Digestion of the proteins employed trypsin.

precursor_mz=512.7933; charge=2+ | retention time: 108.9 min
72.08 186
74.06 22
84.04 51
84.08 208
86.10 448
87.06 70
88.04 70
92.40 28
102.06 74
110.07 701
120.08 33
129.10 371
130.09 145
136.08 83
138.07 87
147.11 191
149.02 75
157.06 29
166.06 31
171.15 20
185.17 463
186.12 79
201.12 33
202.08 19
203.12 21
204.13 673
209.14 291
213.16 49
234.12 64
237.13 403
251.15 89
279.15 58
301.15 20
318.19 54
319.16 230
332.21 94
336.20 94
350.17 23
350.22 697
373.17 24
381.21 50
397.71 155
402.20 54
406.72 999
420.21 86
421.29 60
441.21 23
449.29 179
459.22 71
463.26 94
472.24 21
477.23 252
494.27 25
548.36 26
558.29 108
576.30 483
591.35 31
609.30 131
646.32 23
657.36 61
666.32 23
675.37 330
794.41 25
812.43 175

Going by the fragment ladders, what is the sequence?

Precursor record: m/z 512.7933 | charge 2+ | neutral mass 1023.572 Da.

y series | from C-terminus | start H2O + H+ (19.018):
y1 147.11: +128.09 = K
y2 204.13: +57.02 = G
y3 319.16: +115.03 = tentatively D
y4 420.21: +101.05 = T
y5 477.23: +57.02 = G
y6 576.30: +99.07 = V
y7 675.37: +99.07 = V
y8 812.43: +137.06 = H
End of the y ladder to MH+: 212.15 = possibly L/I + V

Starting from a proton (1.007), the b series reads from the N-terminus:
b2 213.16: +212.15 = possibly L/I + V
b3 350.22: +137.06 = H
b4 449.29: +99.07 = V
b5 548.36: +99.07 = V

Together the steps give [212.15]HVVGT[115.03]GK, with each open stretch written as its mass.

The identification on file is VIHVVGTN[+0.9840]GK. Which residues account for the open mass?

VI weighs 212.152, for the gap of 212.15.
N[+0.9840] weighs 115.027, for the gap of 115.03.
The whole peptide comes to 1023.571 Da, against 1023.572 measured.

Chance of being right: 0.99
Explained peaks: 406.72 = y8^2+, 110.07 = H immonium, 350.22 = b3, 204.13 = y2, 576.30 = y6, 185.17 = a2, 86.10 = L/I immonium, 237.13 = internal-HV, 129.10 = y1-H2O, 675.37 = y7, 209.14 = internal-HV-CO, 477.23 = y5, 319.16 = y3, 84.08 = K-NH3 immonium, 147.11 = y1, 72.08 = V immonium, 449.29 = b4, 812.43 = y8, 397.71 = y8-H2O^2+, 130.09 = y1-NH3, 558.29 = y6-H2O, 463.26 = y9^2+, 332.21 = b3-H2O, 336.20 = internal-HVV, 251.15 = internal-IH, 420.21 = y4, 186.12 = y2-H2O, 459.22 = y5-H2O, 657.36 = y7-H2O, 421.29 = a4, 402.20 = y4-H2O, 213.16 = b2, 548.36 = b5, 373.17 = internal-VGTN[+0.9840], 74.06 = T immonium, 301.15 = y3-H2O